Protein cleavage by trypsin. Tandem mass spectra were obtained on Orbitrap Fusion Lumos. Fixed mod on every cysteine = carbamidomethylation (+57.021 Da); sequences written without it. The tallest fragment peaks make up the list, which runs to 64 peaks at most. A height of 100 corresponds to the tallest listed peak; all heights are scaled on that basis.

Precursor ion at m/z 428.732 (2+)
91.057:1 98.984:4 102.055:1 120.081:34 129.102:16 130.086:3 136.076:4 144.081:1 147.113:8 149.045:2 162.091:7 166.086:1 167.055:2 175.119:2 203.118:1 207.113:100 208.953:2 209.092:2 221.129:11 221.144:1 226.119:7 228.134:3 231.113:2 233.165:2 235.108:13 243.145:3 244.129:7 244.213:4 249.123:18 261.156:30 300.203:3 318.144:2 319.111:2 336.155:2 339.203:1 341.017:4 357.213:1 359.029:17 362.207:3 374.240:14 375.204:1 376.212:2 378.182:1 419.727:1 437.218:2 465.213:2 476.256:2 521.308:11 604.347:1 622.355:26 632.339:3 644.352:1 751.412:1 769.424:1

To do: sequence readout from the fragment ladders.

Converting the precursor at m/z 428.732 (2+) to neutral mass gives 855.449 Da.

y ladder (C-terminus first), start = water + proton (19.018):
y1 147.113: +128.095 = K
y2 261.156: +114.043 = N
y3 374.240: +113.084 = L/I
y4 521.308: +147.068 = F
y5 622.355: +101.047 = T
y6 769.424: +147.069 = F
The last y ion falls 87.03 short of MH+, which corresponds to S

Take a proton (1.007) as the start and read the b series from the N-terminus:
b2 235.108: +234.101 = a gap consistent with A + Y, or F + S, or H + P
b3 336.155: +101.047 = T

Record: peptide SFTFINK, matched; mass 855.449 Da, calculated. These steps cannot tell L from I.

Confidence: 99%
Marked peaks: 147.113 (y1), 261.156 (y2), 374.240 (y3), 521.308 (y4), 622.355 (y5), 769.424 (y6), 235.108 (b2), 336.155 (b3), 129.102 (y1-H2O), 130.086 (y1-NH3), 243.145 (y2-H2O), 244.129 (y2-NH3), 357.213 (y3-NH3), 604.347 (y5-H2O), 751.412 (y6-H2O), 376.212 (y6-H2O²⁺), 318.144 (b3-H2O), 465.213 (b4-H2O), 207.113 (a2), 419.727 (p-H2O²⁺), 221.129 (int FT-CO), 228.134 (int IN), 231.113 (int FT-H2O), 249.123 (int FT), 362.207 (int TFI), 375.204 (int FIN), 120.081 (immonium F)